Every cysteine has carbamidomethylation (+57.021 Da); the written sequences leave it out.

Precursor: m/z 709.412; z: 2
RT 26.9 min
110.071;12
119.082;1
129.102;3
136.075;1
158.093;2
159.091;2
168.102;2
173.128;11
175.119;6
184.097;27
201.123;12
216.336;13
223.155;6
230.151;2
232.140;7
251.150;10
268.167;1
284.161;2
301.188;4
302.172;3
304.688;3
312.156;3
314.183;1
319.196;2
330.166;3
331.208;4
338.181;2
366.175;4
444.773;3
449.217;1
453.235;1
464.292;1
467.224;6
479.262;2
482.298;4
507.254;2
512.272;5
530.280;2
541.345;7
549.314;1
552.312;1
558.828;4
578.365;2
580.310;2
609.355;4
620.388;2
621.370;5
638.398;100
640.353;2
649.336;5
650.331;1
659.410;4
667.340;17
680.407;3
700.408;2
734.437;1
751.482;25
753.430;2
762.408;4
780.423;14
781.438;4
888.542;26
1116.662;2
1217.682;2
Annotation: y1 175.119, y2 232.140, y3 331.208, y5 541.345, y6 638.398, y7 751.482, y8 888.542, y8++ 444.773, y9++ 558.828, y10++ 609.355, b2 201.123, b3 302.172, b4 530.280, b5 667.340, b6 780.423, y1-NH3 158.093, y3-NH3 314.183, y6-NH3 621.370, b3-H2O 284.161, b4-H2O 512.272, b5-H2O 649.336, b6-H2O 762.408, a2 173.128, precursor-H2O++ 700.408, int(HL-CO) 223.155, int(HL) 251.150, int(TK(succ)-H2O) 312.156, int(TK(succ)) 330.166, int(K(succ)H-CO) 338.181, int(K(succ)H) 366.175, int(TK(succ)H-H2O) 449.217, int(TK(succ)H) 467.224, int(K(succ)HL) 479.262, int(LTK(succ)H) 580.310, immonium H 110.071
First choice: SLTK(succ)HLPPLVGR
Posterior probability: 99%
Competing matches: none in contention
Modifications: succinylation on K4
Monoisotopic mass: 1416.8089 Da
Intensity explained: 77%
Cleavages seen: 9 of 11
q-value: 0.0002
Protein match: Sideroflexin-3 (Sfxn3, Q91V61)
Protein positions: 166-177
Species: Mus musculus

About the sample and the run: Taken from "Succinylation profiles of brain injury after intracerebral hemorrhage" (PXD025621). The specimen is from Mus musculus. Brain tissue lysed in urea buffer with nicotinamide and trichostatin A, trypsin-digested, succinyllysine peptides enriched with antibody beads, C18 ZipTip desalting; EASY-nLC 1200 reverse-phase gradient, Q Exactive HF(-X) data-dependent HCD, label-free quantification. Sample details: strain: C57BL/6; material: brain tissue; treatment: sham (saline injection); time: 3 days after surgery; extract: succinyllysine-enriched peptides. The protease here was trypsin. Which instrument and fragmentation? Q Exactive HF and HCD.